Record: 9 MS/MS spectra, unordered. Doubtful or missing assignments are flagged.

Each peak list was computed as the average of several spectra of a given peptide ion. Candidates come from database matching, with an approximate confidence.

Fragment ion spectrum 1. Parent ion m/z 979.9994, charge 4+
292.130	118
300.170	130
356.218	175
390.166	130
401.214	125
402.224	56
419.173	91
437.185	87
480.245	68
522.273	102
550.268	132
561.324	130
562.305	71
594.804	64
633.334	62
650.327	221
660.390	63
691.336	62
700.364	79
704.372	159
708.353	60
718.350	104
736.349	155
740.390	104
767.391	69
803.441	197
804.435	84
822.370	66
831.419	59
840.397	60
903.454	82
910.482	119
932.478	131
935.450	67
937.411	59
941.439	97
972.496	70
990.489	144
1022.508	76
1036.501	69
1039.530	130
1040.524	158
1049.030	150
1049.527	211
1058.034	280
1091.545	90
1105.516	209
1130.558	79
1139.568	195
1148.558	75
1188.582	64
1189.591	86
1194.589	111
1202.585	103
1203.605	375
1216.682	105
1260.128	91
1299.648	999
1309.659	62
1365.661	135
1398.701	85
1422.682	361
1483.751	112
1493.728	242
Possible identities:
1) HPDLVAAVEQQLQQFTHTAYQIVPYESYVTLAEK: 0.99
Elemental formula: C179H270N44O55
Theoretical neutral mass: 3915.9683 Da
Source protein: 4-aminobutyrate aminotransferase PuuE (puuE, P50457)
Organism: Escherichia coli
Explained peaks: 1299.648 -> y11 | 1203.605 -> b21++ | 1058.034 -> b19++ | 650.327 -> y11++ | 1049.527 -> b19-NH3++ | 803.441 -> b8 | 1139.568 -> b20++ | 704.372 -> b7 | 1040.524 -> y9 isotope | 1049.030 -> b19-H2O++ | 932.478 -> b9 | 1039.530 -> y9 | 390.166 -> int. PYE | 561.324 -> y5 | 910.482 -> y8 | 292.130 -> int. YQ | 1194.589 -> b21-H2O++ | 1202.585 -> y10 | 522.273 -> b10-NH3++ | 1260.128 -> b22++ | 1189.591 -> b11 isotope | 1398.701 -> y12 | 804.435 -> b8 isotope | 903.454 -> b16++ | 1130.558 -> b20-H2O++ | 1022.508 -> b18++ | 562.305 -> b5 | 1188.582 -> b11 | 594.804 -> b11++ | 660.390 -> y6 | 691.336 -> y12-NH3++ | 1309.659 -> b23++ | 633.334 -> b6 | 402.224 -> b8++

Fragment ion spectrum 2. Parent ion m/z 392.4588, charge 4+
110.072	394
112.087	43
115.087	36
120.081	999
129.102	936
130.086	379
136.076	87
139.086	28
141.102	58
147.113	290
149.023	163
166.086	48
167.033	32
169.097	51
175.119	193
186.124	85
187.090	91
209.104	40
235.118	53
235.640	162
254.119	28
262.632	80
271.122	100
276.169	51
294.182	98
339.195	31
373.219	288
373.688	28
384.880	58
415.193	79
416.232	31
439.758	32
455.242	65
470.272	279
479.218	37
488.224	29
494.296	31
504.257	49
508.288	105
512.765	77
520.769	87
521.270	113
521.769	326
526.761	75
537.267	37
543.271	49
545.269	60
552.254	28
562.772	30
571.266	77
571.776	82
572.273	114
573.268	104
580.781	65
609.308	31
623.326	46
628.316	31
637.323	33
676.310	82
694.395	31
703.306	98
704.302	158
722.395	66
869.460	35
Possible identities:
1) GKNDHHRVESLFK: 0.99
Elemental formula: C68H107N23O20
Theoretical neutral mass: 1565.8063 Da
Source protein: Histidine biosynthesis bifunctional protein HisB (hisB, P06987)
Organism: Escherichia coli
Explained peaks: 120.081 -> imm(F) | 129.102 -> y1-H2O | 110.072 -> imm(H) | 130.086 -> y1-NH3 | 147.113 -> y1 | 572.273 -> b10-NH3++ | 508.288 -> y8++ | 294.182 -> y2 | 186.124 -> b2 | 571.776 -> b10-H2O++ | 415.193 -> b4 | 580.781 -> b10++ | 384.880 -> y9+++ | 276.169 -> y2-H2O | 169.097 -> b2-NH3 | 112.087 -> imm(R-NH3) | 537.267 -> b9++ | 637.323 -> b11++ | 439.758 -> y7++ | 628.316 -> b11-H2O++ | 494.296 -> y4 | 339.195 -> y8+++ | 552.254 -> b5

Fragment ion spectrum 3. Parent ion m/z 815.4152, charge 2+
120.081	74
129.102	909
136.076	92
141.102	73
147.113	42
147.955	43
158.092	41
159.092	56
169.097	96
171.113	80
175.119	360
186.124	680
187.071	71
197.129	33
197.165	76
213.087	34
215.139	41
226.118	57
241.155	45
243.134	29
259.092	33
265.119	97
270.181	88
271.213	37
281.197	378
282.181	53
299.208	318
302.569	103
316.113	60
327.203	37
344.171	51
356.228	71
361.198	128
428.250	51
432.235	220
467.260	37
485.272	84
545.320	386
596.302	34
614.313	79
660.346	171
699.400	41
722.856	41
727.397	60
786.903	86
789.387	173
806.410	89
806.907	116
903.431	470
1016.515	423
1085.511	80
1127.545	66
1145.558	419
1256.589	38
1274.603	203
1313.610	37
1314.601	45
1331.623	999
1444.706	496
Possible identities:
1) GKLGEELNEDIAWR: 0.99
Elemental formula: C71H112N20O24
Theoretical neutral mass: 1628.8158 Da
Source protein: Phosphomannomutase (manB, P24175)
Organism: Escherichia coli
Explained peaks: 1331.623 -> y11 | 186.124 -> b2 | 1444.706 -> y12 | 903.431 -> y7 | 1016.515 -> y8 | 1145.558 -> y9 | 545.320 -> y4 | 281.197 -> b3-H2O | 175.119 -> y1 | 299.208 -> b3 | 432.235 -> y3 | 1274.603 -> y10 | 789.387 -> y6 | 660.346 -> y5 | 361.198 -> y2 | 806.907 -> parent-NH3++ | 169.097 -> b2-NH3 | 806.410 -> parent-H2O++ | 786.903 -> y13++ | 485.272 -> b5 | 1085.511 -> b10 | 171.113 -> int. LG | 614.313 -> b6 | 356.228 -> b4 | 187.071 -> int. GE | 1127.545 -> y9-H2O | 316.113 -> int. GEE | 727.397 -> b7 | 159.092 -> imm(W) | 282.181 -> b3-NH3 | 428.250 -> int. KLGE | 344.171 -> y2-NH3 | 1314.601 -> y11-NH3 | 215.139 -> int. EL-CO | 158.092 -> y1-NH3 | 699.400 -> a7 | 722.856 -> y12++ | 1256.589 -> y10-H2O | 271.213 -> a3 | 467.260 -> b5-H2O | 1313.610 -> y11-H2O | 596.302 -> b6-H2O | 259.092 -> int. EE | 243.134 -> int. EL

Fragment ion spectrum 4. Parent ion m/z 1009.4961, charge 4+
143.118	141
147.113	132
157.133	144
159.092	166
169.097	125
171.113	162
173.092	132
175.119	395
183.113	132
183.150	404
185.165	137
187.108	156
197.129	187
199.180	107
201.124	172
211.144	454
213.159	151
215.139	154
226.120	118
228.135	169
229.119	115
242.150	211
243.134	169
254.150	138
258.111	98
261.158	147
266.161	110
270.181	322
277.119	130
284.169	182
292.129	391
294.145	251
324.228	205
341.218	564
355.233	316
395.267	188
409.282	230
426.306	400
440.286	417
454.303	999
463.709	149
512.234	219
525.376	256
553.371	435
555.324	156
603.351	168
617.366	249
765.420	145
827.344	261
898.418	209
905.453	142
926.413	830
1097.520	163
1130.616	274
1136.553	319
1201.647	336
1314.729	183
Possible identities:
1) HSGQSWSGVPIIAAN[Deamidated]MDTVGTFSM[Oxidation]ASALASFDILTAVHK: 0.50
2) HSGQSWSGVPIIAAN[Deamidated]M[Oxidation]DTVGTFSMASALASFDILTAVHK: 0.40
Source protein: GMP reductase (guaC, P60560)
Organism: Escherichia coli
Explained peaks (first sequence): 926.413 -> b9 | 1201.647 -> y11 | 1136.553 -> b11 | 1130.616 -> y10 | 827.344 -> b8 | 512.234 -> b10++ | 898.418 -> a9 | 324.228 -> int. PII | 395.267 -> int. PIIA | 1314.729 -> y12 | 284.169 -> y2 | 159.092 -> imm(W) | 555.324 -> y5 | 463.709 -> b9++ | 254.150 -> int. GVP | 147.113 -> y1 | 266.161 -> y2-H2O | 258.111 -> int. AAN[Deamidated]

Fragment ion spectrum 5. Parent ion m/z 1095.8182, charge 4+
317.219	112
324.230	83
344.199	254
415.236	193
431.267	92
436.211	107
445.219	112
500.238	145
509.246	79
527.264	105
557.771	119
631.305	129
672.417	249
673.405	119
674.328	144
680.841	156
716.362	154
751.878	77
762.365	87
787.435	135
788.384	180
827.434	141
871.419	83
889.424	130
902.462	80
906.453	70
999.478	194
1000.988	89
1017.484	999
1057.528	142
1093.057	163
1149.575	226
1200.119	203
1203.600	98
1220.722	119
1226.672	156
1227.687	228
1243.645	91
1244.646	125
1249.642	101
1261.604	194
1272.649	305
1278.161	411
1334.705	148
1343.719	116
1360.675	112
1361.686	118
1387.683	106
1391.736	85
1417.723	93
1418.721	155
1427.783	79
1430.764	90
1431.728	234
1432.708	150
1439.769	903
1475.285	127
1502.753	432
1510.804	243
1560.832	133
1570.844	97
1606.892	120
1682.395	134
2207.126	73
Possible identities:
1) HLEFFNTQPFVAAPILGVTLALEEQRAN[Deamidated]GAEIDDGAINGIK: 0.99
Elemental formula: C197H307N51O62
Theoretical neutral mass: 4379.2438 Da
Source protein: PTS system mannose-specific EIID component (manZ, P69805)
Organism: Escherichia coli
Explained peaks: 1017.484 -> b8 | 1439.769 -> y28++ | 1502.753 -> b13 | 1278.161 -> y25++ | 1272.649 -> y13 | 344.199 -> int. PFV | 672.417 -> y7 | 1510.804 -> y30++ | 1431.728 -> b12 | 1149.575 -> y22++ | 1200.119 -> y23++ | 999.478 -> b8-H2O | 1261.604 -> b10 | 415.236 -> int. PFVA | 788.384 -> b6 | 1093.057 -> y21++ | 680.841 -> b11++ | 716.362 -> b12++ | 1432.708 -> b12 isotope | 1334.705 -> y26++ | 500.238 -> b8-H2O++ | 674.328 -> b5 | 1057.528 -> y20++ | 787.435 -> y8 | 1682.395 -> y33++ | 889.424 -> b7 | 631.305 -> b10++ | 1475.285 -> y29++ | 557.771 -> b9++ | 1361.686 -> b11 isotope | 317.219 -> y3 | 1360.675 -> b11 | 445.219 -> b7++ | 436.211 -> b7-H2O++ | 1387.683 -> y14 | 527.264 -> b4 | 1249.642 -> y24++ | 431.267 -> y4 | 1430.764 -> y28-H2O++ | 1000.988 -> y19++ | 871.419 -> b7-H2O | 324.230 -> int. PIL | 902.462 -> y9 | 509.246 -> b8++ | 751.878 -> b13++

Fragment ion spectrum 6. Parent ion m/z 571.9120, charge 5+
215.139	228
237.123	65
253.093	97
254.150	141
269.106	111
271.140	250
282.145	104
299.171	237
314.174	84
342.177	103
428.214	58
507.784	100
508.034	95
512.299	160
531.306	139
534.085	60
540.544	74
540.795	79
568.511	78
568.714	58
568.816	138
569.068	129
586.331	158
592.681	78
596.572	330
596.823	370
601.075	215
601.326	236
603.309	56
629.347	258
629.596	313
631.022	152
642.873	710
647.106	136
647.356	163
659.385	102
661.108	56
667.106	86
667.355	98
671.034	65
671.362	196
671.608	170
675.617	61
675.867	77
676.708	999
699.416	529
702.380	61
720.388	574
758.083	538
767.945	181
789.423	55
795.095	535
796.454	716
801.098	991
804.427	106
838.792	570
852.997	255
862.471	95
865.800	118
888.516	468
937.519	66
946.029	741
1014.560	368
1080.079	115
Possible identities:
1) GVNAIELMHDAIGHILQLRDNLKER: 0.99
Elemental formula: C123H207N39O37S
Theoretical neutral mass: 2854.5236 Da
Source protein: Acetylornithine deacetylase (argE, P23908)
Organism: Escherichia coli
Explained peaks: 676.708 -> y17+++ | 801.098 -> y20+++ | 946.029 -> y16++ | 796.454 -> y13++ | 642.873 -> y10++ | 720.388 -> y18+++ | 838.792 -> y21+++ | 758.083 -> y19+++ | 699.416 -> y11++ | 888.516 -> y15++ | 1014.560 -> y17++ | 852.997 -> y14++ | 271.140 -> b3 | 299.171 -> int. NAI | 767.945 -> y12++ | 512.299 -> y12+++ | 586.331 -> y9++ | 631.022 -> y16+++ | 531.306 -> y13+++ | 1080.079 -> y18++ | 269.106 -> int. MH | 342.177 -> b4 | 659.385 -> y5 | 253.093 -> int. HD | 862.471 -> y22+++ | 314.174 -> int. AIE | 592.681 -> y15+++ | 568.511 -> parent-NH3^5 | 937.519 -> y16-NH3++ | 428.214 -> int. NAIE | 568.714 -> parent-NH3^5 isotope

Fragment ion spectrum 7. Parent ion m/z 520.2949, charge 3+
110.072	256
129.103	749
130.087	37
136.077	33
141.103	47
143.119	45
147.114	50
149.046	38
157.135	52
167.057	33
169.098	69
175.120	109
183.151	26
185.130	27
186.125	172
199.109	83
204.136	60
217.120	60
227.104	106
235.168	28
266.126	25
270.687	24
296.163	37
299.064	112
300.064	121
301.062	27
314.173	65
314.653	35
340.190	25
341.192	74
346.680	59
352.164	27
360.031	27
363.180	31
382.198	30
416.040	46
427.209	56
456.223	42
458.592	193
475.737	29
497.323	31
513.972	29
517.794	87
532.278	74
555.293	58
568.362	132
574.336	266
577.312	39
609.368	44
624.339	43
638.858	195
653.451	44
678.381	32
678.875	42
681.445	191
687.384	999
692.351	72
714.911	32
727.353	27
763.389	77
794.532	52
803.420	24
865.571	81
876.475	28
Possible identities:
1) GKPELTLSRPYAAR: 0.90
Elemental formula: C69H115N21O20
Theoretical neutral mass: 1557.8627 Da
Source protein: Cytochrome c-552 (nrfA, P0ABK9)
Organism: Escherichia coli
Explained peaks: 687.384 -> y12++ | 574.336 -> y10++ | 638.858 -> y11++ | 458.592 -> y12+++ | 186.125 -> b2 | 175.120 -> y1 | 517.794 -> y9++ | 341.192 -> int. SRP | 169.098 -> b2-NH3 | 678.875 -> y12-NH3++ | 577.312 -> y5 | 136.077 -> imm(Y) | 678.381 -> y12-H2O++ | 340.190 -> int. PEL | 803.420 -> y7-NH3

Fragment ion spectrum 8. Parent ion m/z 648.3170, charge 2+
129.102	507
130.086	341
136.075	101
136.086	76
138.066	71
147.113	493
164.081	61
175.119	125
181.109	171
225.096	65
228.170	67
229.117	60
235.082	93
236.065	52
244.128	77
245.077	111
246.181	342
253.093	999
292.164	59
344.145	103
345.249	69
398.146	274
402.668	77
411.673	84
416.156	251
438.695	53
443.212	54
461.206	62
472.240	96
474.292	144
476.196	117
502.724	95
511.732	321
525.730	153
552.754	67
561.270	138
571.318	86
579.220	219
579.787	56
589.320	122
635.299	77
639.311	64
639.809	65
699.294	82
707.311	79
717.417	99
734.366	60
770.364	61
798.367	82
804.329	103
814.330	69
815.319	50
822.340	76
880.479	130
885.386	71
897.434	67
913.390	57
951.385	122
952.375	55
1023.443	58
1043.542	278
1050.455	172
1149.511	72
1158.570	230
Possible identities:
1) HDYYKDEVVK: 0.99
Elemental formula: C59H86N14O19
Theoretical neutral mass: 1294.6194 Da
Source protein: Large ribosomal subunit protein uL5 (rplE, P62399)
Organism: Escherichia coli
Explained peaks: 253.093 -> b2 | 129.102 -> y1-H2O | 147.113 -> y1 | 246.181 -> y2 | 130.086 -> y1-NH3 | 1043.542 -> y8 | 398.146 -> b3-H2O | 416.156 -> b3 | 1158.570 -> y9 | 579.220 -> b4 | 1050.455 -> b8 | 525.730 -> b8++ | 474.292 -> y4 | 880.479 -> y7 | 951.385 -> b7 | 589.320 -> y5 | 476.196 -> b7++ | 245.077 -> int. DE | 804.329 -> b6-H2O | 344.145 -> int. DEV | 136.075 -> imm(Y) | 717.417 -> y6 | 472.240 -> int. KDEV | 235.082 -> b2-H2O | 411.673 -> b6++ | 707.311 -> b5 | 244.128 -> int. KD | 402.668 -> b6-H2O++ | 822.340 -> b6 | 1149.511 -> b9 | 345.249 -> y3 | 228.170 -> y2-H2O | 639.809 -> parent-NH3++ | 225.096 -> a2 | 639.311 -> parent-H2O++ | 229.117 -> int. EV | 292.164 -> int. YK | 579.787 -> y9++ | 952.375 -> b7 isotope | 443.212 -> int. DEVV

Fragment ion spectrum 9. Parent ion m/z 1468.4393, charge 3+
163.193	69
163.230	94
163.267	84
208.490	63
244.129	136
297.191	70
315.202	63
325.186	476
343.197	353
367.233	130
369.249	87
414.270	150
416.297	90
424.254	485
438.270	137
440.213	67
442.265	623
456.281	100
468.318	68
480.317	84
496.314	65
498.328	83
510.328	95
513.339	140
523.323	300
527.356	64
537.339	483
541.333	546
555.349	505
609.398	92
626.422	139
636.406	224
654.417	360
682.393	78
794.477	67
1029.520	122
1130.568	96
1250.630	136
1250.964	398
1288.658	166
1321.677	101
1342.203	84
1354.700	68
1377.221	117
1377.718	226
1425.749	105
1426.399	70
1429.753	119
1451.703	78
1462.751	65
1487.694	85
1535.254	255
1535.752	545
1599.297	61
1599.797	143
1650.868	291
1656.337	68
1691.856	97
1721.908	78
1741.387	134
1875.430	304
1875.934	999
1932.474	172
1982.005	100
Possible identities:
1) GVSVVVLPGDVALKPAPEGATTHWYHAPQPVVTPEEEELRK: 0.90
Elemental formula: C200H312N52O60
Theoretical neutral mass: 4402.2961 Da
Explained peaks: 1875.934 -> y34++ isotope | 442.265 -> b5 | 541.333 -> b6 | 1535.752 -> y27++ isotope | 424.254 -> b5-H2O | 325.186 -> b4-H2O | 654.417 -> b7 | 343.197 -> b4 | 1875.430 -> y34++ | 523.323 -> b6-H2O | 1650.868 -> y14 | 1535.254 -> y27++ | 1377.718 -> b27++ isotope | 636.406 -> b7-H2O | 414.270 -> a5 | 1599.797 -> y28++ isotope | 513.339 -> a6 | 626.422 -> a7 | 244.129 -> b3 | 367.233 -> int. VLPG | 1029.520 -> y8 | 1377.221 -> b27++ | 1425.749 -> y12 | 1130.568 -> y9 | 416.297 -> y3 | 1721.908 -> y15 | 297.191 -> int. KPA | 440.213 -> int. PGDVA | 1462.751 -> parent-NH3+++ | 315.202 -> a4 | 1599.297 -> y28++

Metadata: The sample was sourced from Escherichia coli. Method used for fragmentation: HCD.